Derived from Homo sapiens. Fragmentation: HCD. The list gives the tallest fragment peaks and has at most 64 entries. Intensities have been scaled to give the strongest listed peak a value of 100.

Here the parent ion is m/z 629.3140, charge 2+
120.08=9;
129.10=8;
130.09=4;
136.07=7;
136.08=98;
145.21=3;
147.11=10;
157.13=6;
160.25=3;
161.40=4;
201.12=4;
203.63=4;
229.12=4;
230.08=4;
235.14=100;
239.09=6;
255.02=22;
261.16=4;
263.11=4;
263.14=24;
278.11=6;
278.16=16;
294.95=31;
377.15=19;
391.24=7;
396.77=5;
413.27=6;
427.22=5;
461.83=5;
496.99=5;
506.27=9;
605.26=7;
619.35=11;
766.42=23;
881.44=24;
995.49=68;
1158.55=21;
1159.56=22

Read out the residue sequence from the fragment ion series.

Converting the precursor at m/z 629.3140 (2+) to neutral mass gives 1256.613 Da.

y ions, from the C-terminus, starting at water plus a proton (19.018):
y1 147.11: +128.09 = K
y2 278.16: +131.05 = M
y3 391.24: +113.08 = L/I
y4 506.27: +115.03 = D
y5 619.35: +113.08 = L/I
y6 766.42: +147.07 = F
y7 881.44: +115.02 = D
y8 995.49: +114.05 = N
y9 1158.55: +163.06 = Y
MH+ exceeds the last y ion by 99.07, corresponding to V

VYNDFLDIMK, calculated mass 1256.611 Da, is the peptide that was matched. Caveat: nothing in these steps tells L from I.

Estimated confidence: 0.99
Peak annotations: 120.08 = imm. F | 129.10 = y_1-H2O | 130.09 = y_1-NH3 | 136.08 = imm. Y | 147.11 = y_1 | 201.12 = LD-CO internal | 229.12 = LD internal | 230.08 = ND internal | 235.14 = a_2 | 261.16 = FL internal | 263.14 = b_2 | 278.11 = YN internal | 278.16 = y_2 | 377.15 = NDF internal | 391.24 = y_3 | 506.27 = y_4 | 619.35 = y_5 | 766.42 = y_6 | 881.44 = y_7 | 995.49 = y_8 | 1158.55 = y_9